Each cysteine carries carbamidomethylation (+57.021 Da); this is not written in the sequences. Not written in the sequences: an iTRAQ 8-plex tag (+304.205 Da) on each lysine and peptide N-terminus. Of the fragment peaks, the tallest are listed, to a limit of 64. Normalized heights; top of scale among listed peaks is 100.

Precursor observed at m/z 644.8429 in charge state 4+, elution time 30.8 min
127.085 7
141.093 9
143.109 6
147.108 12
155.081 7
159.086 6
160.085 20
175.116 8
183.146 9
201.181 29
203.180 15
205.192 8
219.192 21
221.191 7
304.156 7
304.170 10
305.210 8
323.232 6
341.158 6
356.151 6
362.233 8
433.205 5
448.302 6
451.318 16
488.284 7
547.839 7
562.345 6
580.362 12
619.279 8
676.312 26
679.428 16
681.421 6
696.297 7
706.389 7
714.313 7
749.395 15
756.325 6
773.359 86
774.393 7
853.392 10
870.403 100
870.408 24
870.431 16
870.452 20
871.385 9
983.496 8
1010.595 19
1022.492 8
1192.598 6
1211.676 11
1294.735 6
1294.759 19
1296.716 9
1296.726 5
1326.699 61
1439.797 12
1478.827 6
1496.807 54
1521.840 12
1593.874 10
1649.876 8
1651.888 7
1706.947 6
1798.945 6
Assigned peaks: 175.116 -> y1 +R | 304.156 -> y2 +E | 433.205 -> y3 +E | 619.279 -> y4 +W | 676.312 -> y5 +G | 773.359 -> y6 +P | 870.408 -> y7 +P | 983.496 -> y8 +L | 362.233 -> b1 +G | 448.302 -> b3(2+) +KT | 1010.595 -> b4 +D | 1211.676 -> b6 +SN | 1326.699 -> b7 +D | 1439.797 -> b8 +L | 1496.807 -> b9 +G | 1593.874 -> b10 +P | 1706.947 -> b11 +L | 756.325 -> y6-NH3 | 853.392 -> y7-NH3 | 1478.827 -> b9-H2O | 1192.598 -> b17-H2O(2+) | 127.085 -> int. GP-CO | 155.081 -> int. GP | 341.158 -> int. PGW | 696.297 -> int. PPGWEE | 305.210 -> tag ion
Peptide candidates:
1. GKTDSNDLGPLPPGWEER	confident, 99%
Chemical formula: C99[13C]14H178N30[15N]2O36; Theoretical neutral mass: 2575.3492 Da; Share of listed intensity explained: 46%; Backbone bonds with an ion: 15 of 17; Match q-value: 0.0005; Protein match: E3 ubiquitin-protein ligase NEDD4 (Nedd4, P46935); Residues: 452-469; Observed mass: 2575.342 Da

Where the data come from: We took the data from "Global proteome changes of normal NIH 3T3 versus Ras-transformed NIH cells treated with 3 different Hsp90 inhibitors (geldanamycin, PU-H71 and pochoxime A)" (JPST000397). The sample was prepared from Mus musculus. Sample details: material: cultured fibroblast cells; time: 24 h treatment; medium: DMEM with 10% fetal bovine serum; mixed in run: normal NIH-3T3 and Ras-transformed NIH-3T3 cells treated with vehicle (DMSO), geldanamycin, PU-H71 or pochoxime A. Proteins were proteolysed with trypsin. Instrument used: TripleTOF 5600.